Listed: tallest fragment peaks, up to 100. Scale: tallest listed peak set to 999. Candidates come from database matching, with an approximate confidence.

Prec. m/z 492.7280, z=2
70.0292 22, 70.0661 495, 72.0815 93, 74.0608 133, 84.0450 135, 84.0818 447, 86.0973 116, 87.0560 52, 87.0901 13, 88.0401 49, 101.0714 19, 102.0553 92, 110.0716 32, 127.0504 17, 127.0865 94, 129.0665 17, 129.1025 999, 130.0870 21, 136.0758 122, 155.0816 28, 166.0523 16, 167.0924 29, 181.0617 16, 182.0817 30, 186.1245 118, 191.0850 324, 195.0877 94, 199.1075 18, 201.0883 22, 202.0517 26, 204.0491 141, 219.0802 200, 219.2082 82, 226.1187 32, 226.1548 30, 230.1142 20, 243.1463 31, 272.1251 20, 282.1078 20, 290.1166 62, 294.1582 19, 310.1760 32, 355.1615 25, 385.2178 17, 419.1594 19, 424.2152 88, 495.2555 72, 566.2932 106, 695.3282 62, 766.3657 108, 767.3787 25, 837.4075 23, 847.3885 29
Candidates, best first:
- M[+15.9949]AAEAAGGKY [firm]
Modified residues: oxidation on M1
Calculated monoisotopic mass: 983.4382 Da
Bond coverage: 8 of 9
Protein: Exocyst complex component 4 (EXOC4, Q96A65)
Taxon: Homo sapiens
Precursor neutral mass: 983.441 Da
Order not fixed by the main ion series: none
Assignments: 84.05 imm E-H2O; 84.08 imm K-NH3; 102.06 imm E; 136.08 imm Y; 155.08 b(2)-CH4SO; 182.08 y(1); 191.09 a(2); 219.08 b(2); 226.12 b(3)-CH4SO; 243.15 int GGK; 272.13 int AAE; 290.12 b(3); 310.18 y(2); 355.16 b(4)-CH4SO; 419.16 b(4); 424.22 y(4); 495.26 y(5); 566.29 y(6); 695.33 y(7); 766.37 y(8); 837.41 y(9)

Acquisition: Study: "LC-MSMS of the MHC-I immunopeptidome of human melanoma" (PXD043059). Taxon: Homo sapiens. Sample details: extract: MHC class I immunoprecipitated peptides. Protease: none. The peptides were measured on orbitrap.